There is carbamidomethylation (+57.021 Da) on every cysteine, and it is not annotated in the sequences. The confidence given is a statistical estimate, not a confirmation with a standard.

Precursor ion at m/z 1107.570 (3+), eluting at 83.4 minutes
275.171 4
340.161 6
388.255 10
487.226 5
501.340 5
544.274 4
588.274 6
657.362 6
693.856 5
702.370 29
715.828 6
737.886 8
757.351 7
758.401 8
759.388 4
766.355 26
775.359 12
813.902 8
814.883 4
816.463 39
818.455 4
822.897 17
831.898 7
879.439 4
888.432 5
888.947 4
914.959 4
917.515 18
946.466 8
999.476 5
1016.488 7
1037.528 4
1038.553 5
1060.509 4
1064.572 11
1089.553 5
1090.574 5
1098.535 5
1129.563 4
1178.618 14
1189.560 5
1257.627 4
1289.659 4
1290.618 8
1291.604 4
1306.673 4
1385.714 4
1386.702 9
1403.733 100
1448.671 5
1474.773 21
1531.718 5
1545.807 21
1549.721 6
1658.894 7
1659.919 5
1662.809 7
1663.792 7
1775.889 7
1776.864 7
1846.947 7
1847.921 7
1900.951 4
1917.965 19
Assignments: {"275.171": "y2+ +QK", "388.255": "y3+ +L", "501.340": "y4+ +I", "816.463": "y7+ +PSM", "917.515": "y8+ +T", "1064.572": "y9+ +F", "1178.618": "y10+ +N", "1306.673": "y11+ +Q", "1403.733": "y12+ +P", "702.370": "y12++", "1474.773": "y13+ +A", "737.886": "y13++", "1545.807": "y14+ +A", "1658.894": "y15+ +I", "544.274": "b5+", "657.362": "b6+ +L", "758.401": "b7+ +T", "946.466": "b9+ +GM", "1060.509": "b10+ +N", "1189.560": "b11+ +E", "1290.618": "b12+ +T", "1448.671": "b14+ +SA", "1549.721": "b15+ +T", "775.359": "b15++", "1662.809": "b16+ +L", "831.898": "b16++", "1775.889": "b17+ +I", "888.432": "b17++", "1846.947": "b18+ +A", "1917.965": "b19+ +A", "1289.659": "y11-NH3+", "1385.714": "y12-H2O+", "1386.702": "y12-NH3+", "693.856": "y12-NH3++", "715.828": "b14-H2O++", "1531.718": "b15-H2O+", "766.355": "b15-H2O++", "822.897": "b16-H2O++", "879.439": "b17-H2O++", "914.959": "b18-H2O++", "1900.951": "b19-NH3+", "999.476": "b20-NH3++", "340.161": "int. PQN", "588.274": "int. PQNFT"}
Peptide call: KEQGTLTGMNETSATLIAAPQNFTPSMILQK
Certainty: secure, 99%
Mods: none | Elemental formula: C143H238N38O48S2 | Matched intensity: 83% | Cleavages seen: 21 of 30 | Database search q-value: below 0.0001 | Protein match: AP-3 complex subunit beta-1 (Ap3b1, Q9Z1T1) | Protein's organism: Mus musculus | Precursor neutral mass: 3319.688 Da

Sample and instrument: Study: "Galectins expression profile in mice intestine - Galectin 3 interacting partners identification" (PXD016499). Organism of origin: Mus musculus. Recorded for this sample: strain: C57BL/6; material: jejunum enterocytes. Proteolysis was carried out with trypsin. Fragmentation type: HCD.